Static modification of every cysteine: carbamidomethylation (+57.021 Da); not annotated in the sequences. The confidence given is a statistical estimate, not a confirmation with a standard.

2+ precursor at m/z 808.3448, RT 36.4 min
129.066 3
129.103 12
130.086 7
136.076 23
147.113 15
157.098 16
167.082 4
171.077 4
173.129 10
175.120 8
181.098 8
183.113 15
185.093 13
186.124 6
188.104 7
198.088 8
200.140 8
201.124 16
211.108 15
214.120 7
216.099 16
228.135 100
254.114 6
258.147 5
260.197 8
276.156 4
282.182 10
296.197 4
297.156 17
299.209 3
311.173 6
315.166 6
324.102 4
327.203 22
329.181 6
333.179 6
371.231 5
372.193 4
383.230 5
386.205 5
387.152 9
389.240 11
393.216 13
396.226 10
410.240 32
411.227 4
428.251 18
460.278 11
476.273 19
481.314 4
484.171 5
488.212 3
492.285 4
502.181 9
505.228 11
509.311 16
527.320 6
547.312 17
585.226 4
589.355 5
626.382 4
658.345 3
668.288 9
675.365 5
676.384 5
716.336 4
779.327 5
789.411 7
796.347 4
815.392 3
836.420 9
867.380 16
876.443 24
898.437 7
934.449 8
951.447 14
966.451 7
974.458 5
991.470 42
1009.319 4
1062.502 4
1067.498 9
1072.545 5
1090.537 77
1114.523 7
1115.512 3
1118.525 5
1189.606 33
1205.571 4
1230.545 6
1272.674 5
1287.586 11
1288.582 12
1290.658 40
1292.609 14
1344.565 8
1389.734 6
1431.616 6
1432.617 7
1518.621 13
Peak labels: Imm-Y (136.076); y4 (476.273); a2 (157.098); y1 (147.113); y8 (951.447); b2 (185.093); y13 (1518.621); y1-18 (129.103); y3 (389.240); b4 (387.152); y7 (836.420); b5 (502.181); y11 (1344.565); y2 (260.197); y1-17 (130.086); b3-18 (254.114); y5 (589.355); b5-18 (484.171); y3-18 (371.231); y6 (676.384); b2-18 (167.082); b9-18 (1009.319)
Top candidate: PSSDDYDCSISELK [99%]
PTMs: only the fixed ones
Theoretical neutral mass: 1614.6719 Da
Share of listed intensity explained: 20%
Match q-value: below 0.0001
Precursor neutral mass: 1614.675 Da
Order not shown by the fragments: none
Probable second peptide in the scan: LNVTVVDSNQSALEK [z=2] - b2 (228.135); y2 (276.156); b3 (327.203); b4 (428.251); y4 (460.278); b5 (527.320); y5 (547.312); y6 (675.365); y7 (789.411); y8 (876.443); y9 (991.470); y10 (1090.537); y11 (1189.606); y12 (1290.658)

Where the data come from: Digestion enzyme: trypsin. The technique used to fragment the peptides was HCD.